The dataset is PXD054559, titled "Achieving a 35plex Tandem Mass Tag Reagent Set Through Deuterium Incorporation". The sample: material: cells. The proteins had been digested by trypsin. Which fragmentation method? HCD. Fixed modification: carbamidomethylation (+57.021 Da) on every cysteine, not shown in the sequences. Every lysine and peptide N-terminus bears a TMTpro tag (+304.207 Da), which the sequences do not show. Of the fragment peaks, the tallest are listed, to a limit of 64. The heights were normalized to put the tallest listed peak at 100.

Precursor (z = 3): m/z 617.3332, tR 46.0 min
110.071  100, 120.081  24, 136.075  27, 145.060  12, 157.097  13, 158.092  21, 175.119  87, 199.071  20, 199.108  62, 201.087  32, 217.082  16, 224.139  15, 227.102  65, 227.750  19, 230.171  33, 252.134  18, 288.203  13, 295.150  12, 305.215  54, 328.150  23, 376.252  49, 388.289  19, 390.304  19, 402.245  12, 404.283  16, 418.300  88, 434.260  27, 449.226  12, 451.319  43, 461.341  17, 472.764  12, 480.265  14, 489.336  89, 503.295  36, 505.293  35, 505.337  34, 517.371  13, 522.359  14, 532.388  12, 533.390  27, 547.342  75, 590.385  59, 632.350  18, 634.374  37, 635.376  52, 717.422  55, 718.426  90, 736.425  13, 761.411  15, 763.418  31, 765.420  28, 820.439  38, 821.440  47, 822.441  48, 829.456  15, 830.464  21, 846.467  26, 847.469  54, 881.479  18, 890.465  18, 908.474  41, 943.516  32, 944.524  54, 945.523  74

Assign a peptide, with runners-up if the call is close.
LESEGSPETLTNLR
Reliability: 99%
Competing matches: none close

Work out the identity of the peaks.
158.092 y1-NH3, 175.119 y1, 288.203 y2, 305.215 intact tag, 328.150 internal PET, 390.304 a1, 402.245 y3, 418.300 b1, 503.295 y4, 547.342 b2, 634.374 b3, 717.422 y6, 763.418 b4, 820.439 b5, 846.467 y7, 943.516 y8

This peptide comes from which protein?
Very-long-chain (3R)-3-hydroxyacyl-CoA dehydratase 3 (HACD3, Q9P035), residues 133 to 146.

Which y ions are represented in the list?
y1, y2, y3, y4, y6, y7 and y8.

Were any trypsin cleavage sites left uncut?
None were missed.

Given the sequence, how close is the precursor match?
With a calculated m/z of 617.3324, the error comes to +1.3 ppm.